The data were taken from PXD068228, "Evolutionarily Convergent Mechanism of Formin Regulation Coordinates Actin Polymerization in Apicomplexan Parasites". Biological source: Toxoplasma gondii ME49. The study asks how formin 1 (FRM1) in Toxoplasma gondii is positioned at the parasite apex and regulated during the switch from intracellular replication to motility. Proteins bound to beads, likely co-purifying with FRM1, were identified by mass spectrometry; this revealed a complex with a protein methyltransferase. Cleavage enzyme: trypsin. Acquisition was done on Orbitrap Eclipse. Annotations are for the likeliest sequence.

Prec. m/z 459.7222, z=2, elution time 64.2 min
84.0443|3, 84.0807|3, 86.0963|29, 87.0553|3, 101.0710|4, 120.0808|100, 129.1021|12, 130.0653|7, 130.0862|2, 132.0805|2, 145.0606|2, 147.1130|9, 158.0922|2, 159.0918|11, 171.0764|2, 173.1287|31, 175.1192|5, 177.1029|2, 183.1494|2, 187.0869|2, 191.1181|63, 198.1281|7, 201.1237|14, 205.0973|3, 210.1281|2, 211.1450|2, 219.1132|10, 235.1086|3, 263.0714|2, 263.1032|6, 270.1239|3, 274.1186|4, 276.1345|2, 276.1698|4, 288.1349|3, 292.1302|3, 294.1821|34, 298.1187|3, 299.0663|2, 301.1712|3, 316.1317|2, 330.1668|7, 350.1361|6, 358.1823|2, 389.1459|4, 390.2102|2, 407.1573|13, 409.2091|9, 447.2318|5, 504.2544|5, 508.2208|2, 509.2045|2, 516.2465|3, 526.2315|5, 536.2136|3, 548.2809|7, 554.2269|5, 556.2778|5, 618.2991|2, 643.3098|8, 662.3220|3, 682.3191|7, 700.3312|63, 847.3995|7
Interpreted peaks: y1 = 147.1130 | y2 = 294.1821 | y3 = 409.2091 | y4 = 556.2778 | y5 = 643.3098 | y6 = 700.3312 | y7 = 847.3995 | b2 = 219.1132 | b3 = 276.1345 | y1-18 = 129.1021 | y1-17 = 130.0862 | y2-18 = 276.1698 | y6-18 = 682.3191 | a2 = 191.1181 | int. GS = 145.0606 | int. FG-28 = 177.1029 | int. FG = 205.0973 | int. SF = 235.1086 | int. FD = 263.1032 | int. FGS-18 = 274.1186 | int. FGS = 292.1302 | int. SFD = 350.1361 | int. GSFD = 407.1573 | imm. K-17 = 84.0807 | imm. F = 120.0808
Call: AFGSFDFK - confident, 99%
Modifications: none | Precursor mass error: +1.7 ppm | Bond coverage: 7 of 7